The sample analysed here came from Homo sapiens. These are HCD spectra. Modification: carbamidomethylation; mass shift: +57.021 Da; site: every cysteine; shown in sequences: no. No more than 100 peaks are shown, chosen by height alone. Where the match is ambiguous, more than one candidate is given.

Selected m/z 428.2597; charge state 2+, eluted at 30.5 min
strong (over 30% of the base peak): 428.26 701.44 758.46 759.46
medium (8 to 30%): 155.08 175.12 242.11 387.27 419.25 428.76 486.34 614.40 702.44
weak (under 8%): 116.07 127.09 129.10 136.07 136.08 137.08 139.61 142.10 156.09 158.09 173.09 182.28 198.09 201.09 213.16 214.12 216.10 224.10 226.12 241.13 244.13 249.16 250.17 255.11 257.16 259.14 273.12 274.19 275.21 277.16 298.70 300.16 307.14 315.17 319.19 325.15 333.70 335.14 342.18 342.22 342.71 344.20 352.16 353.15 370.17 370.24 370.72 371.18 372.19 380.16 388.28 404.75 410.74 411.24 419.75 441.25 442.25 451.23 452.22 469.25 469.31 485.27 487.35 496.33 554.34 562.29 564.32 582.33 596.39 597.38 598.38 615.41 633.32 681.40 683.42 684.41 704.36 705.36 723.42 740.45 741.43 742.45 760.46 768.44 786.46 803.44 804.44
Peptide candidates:
1. PGSQVLVR | very high
Formula: C37H66N12O11 | Monoisotopic mass: 854.4974 Da | Error: +8.7 ppm | Intensity explained: 91% | Bond coverage: 7 of 7 | Protein match: Alanyl-tRNA editing protein Aarsd1 (AARSD1, Q9BTE6) | Position in protein: 89-96 | Organism: Homo sapiens | Order not fixed by the main ion series: none
Peak assignments: 127.09 a2 | 155.08 b2 | 156.09 b2 13C | 158.09 y1-NH3 | 175.12 y1 | 198.09 internal-SQ-H2O | 213.16 internal-VL | 214.12 a3 | 216.10 internal-SQ | 224.10 b3-H2O | 242.11 b3 | 255.11 internal-GSQ-H2O | 257.16 y2-NH3 | 273.12 internal-GSQ | 274.19 y2 | 315.17 internal-SQV | 342.18 a4 | 342.22 y6-H2O++ | 352.16 b4-H2O | 353.15 b4-NH3 | 370.17 b4 | 370.24 y3-NH3 | 370.72 y7-H2O++ | 371.18 b4 13C | 372.19 internal-GSQV | 387.27 y3 | 388.28 y3 13C | 419.25 precursor-H2O++ | 419.75 precursor-H2O++ 13C | 428.26 precursor++ | 428.76 precursor++ 13C | 441.25 a5 | 451.23 b5-H2O | 452.22 b5-NH3 | 469.25 b5 | 469.31 y4-NH3 | 486.34 y4 | 487.35 y4 13C | 554.34 a6 | 564.32 b6-H2O | 582.33 b6 | 597.38 y5-NH3 | 598.38 y5-NH3 13C | 614.40 y5 | 615.41 y5 13C | 681.40 b7 | 683.42 y6-H2O | 684.41 y6-NH3 | 701.44 y6 | 702.44 y6 13C | 740.45 y7-H2O | 741.43 y7-NH3 | 758.46 y7 | 759.46 y7 13C | 760.46 y7 13C2